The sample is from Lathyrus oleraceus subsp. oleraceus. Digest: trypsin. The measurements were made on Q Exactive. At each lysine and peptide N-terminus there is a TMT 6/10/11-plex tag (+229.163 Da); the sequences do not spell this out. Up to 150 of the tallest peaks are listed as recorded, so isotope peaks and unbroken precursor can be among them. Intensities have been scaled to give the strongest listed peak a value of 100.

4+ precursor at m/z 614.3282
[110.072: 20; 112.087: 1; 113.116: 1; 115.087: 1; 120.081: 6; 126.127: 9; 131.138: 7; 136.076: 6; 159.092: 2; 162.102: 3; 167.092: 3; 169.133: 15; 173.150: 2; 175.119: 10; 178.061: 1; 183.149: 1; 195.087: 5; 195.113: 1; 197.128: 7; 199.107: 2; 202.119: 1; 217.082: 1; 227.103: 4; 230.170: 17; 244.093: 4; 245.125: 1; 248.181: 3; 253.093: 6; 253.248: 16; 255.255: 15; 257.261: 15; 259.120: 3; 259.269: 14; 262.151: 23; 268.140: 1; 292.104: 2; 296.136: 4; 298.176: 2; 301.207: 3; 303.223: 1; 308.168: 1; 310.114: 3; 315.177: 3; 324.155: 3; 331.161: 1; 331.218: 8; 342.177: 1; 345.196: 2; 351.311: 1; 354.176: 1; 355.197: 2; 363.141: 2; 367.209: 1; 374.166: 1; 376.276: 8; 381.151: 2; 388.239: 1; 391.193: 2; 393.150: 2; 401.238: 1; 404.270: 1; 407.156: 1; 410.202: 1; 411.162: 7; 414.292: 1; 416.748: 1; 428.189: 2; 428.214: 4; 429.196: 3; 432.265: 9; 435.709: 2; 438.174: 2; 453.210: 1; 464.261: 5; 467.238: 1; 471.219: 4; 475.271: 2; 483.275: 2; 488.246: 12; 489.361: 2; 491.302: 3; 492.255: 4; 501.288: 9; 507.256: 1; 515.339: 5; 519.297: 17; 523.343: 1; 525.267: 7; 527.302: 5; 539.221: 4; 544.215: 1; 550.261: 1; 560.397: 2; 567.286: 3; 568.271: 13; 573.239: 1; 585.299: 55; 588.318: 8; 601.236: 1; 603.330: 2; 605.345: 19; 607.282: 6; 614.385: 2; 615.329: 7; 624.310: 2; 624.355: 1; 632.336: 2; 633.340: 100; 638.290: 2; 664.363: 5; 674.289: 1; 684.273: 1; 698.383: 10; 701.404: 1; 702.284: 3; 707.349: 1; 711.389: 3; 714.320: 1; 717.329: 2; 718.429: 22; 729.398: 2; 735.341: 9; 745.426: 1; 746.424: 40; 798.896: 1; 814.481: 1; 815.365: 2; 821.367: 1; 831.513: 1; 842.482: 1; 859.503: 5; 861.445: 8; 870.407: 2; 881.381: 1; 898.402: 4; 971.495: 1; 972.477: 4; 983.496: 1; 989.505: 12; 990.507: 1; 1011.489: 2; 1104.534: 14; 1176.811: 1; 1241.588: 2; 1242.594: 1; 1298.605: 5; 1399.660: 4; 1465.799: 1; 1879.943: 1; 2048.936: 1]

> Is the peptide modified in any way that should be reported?
No, none.

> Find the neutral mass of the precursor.
2453.284 Da, calculated as (m/z − 1.00728) × 4.

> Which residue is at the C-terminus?
Arginine, R.

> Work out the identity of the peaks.
y1 (175.119), y2 (262.151), y3 (391.193), y4 (488.246), y5 (585.299), y6 (698.383), y7 (861.445), y8 (989.505), y9 (1104.534), y10 (1241.588), y11 (1298.605), y12 (1399.660), b1 (331.218), b2 (432.265), b3 (519.297), b4 (633.340), b5 (746.424), b6 (859.503), y2-NH3 (245.125), y3-NH3 (374.166), y4-NH3 (471.219), y5-H2O (567.286), y5-NH3 (568.271), y8-H2O (971.495), y8-NH3 (972.477), b3-H2O (501.288), b5-NH3 (729.398), b6-NH3 (842.482), a1 (303.223), a2 (404.270), a3 (491.302), a4 (605.345), a5 (718.429), a6 (831.513), internal GH-CO (167.092), internal PV-CO (169.133), internal GH (195.087), internal PP (195.113), internal PV (197.128), internal PE-CO (199.107), internal ES (217.082), internal PE (227.103), internal DQ (244.093), internal HD (253.093), internal TGH (296.136), internal PVT (298.176), internal GHD (310.114), internal PPE (324.155), internal PVTG (355.197), internal HDQ (381.151), internal DQY (407.156), internal TGHD (411.162), internal GHDQ (438.174), internal PVTGH (492.255), internal HDQY (544.215), internal PVTGHD (607.282), immonium H (110.072), immonium R-NH3 (112.087), immonium Y (136.076), whole tag (230.170), tag reporter (126.127), tag reporter (131.138), y8 isotope (990.507), y10 isotope (1242.594)

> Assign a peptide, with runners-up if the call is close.
TTSNLLPVTGHDQYLPPESR
ID confidence: 99%

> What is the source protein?
Low-temperature-induced 65 kDa protein (KIW84_012911, A0A9D5BIT4, Pisum sativum), residues 328 to 347.

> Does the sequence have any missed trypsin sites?
Missed cleavages: none.

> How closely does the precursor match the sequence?
The calculated m/z is 614.3261, so the error is +3.4 ppm.

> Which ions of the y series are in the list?
y1, y2, y3, y4, y5, y6, y7, y8, y9, y10, y11 and y12.